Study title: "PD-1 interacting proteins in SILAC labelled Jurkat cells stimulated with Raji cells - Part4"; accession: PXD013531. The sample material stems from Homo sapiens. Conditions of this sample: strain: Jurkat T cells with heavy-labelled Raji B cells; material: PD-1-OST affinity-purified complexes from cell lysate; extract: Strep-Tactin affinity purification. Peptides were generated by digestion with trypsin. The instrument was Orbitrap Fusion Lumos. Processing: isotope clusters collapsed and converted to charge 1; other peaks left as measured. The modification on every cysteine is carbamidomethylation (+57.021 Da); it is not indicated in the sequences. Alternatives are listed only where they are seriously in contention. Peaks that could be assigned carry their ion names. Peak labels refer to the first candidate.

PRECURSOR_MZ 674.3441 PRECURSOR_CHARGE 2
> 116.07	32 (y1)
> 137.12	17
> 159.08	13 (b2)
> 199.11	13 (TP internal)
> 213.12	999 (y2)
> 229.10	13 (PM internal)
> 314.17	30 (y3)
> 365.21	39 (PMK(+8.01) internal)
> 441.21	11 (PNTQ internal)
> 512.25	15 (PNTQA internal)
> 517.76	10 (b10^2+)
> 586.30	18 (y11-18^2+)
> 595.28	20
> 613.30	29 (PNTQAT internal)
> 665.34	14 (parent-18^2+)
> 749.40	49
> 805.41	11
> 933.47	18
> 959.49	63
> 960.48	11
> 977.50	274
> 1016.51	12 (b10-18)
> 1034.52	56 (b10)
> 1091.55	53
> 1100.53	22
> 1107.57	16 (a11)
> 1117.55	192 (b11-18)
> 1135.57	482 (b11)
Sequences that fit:
1. GTPMK(+8.01)PNTQATPP (fair, 80%)